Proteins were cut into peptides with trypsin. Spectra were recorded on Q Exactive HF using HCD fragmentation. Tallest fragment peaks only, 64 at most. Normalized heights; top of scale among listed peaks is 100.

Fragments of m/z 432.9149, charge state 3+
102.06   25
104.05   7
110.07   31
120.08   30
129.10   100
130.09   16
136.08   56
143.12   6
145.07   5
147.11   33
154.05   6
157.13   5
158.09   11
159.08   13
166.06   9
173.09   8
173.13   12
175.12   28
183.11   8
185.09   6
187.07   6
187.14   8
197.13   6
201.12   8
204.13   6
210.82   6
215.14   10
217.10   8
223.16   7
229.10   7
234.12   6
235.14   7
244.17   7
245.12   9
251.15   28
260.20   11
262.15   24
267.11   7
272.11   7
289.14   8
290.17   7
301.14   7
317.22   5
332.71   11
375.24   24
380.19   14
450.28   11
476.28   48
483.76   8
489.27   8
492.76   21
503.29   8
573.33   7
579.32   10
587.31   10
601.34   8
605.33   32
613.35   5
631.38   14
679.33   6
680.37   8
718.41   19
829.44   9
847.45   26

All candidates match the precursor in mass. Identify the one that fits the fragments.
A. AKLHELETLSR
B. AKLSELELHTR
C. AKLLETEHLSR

Answer: A

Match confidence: firm, 99%
Identified fragments: 476.28 is y4, 605.33 is y5, 110.07 is immonium H, 175.12 is y1, 847.45 is y7, 102.06 is immonium E, 375.24 is y3, 262.15 is y2, 492.76 is y8^2+, 718.41 is y6, 380.19 is int. LHE, 158.09 is y1-NH3, 450.28 is b4, 579.32 is b5, 587.31 is y5-H2O, 245.12 is y2-NH3, 829.44 is y7-H2O, 183.11 is b2-NH3, 483.76 is y8-H2O^2+, 290.17 is b5^2+, 613.35 is y10^2+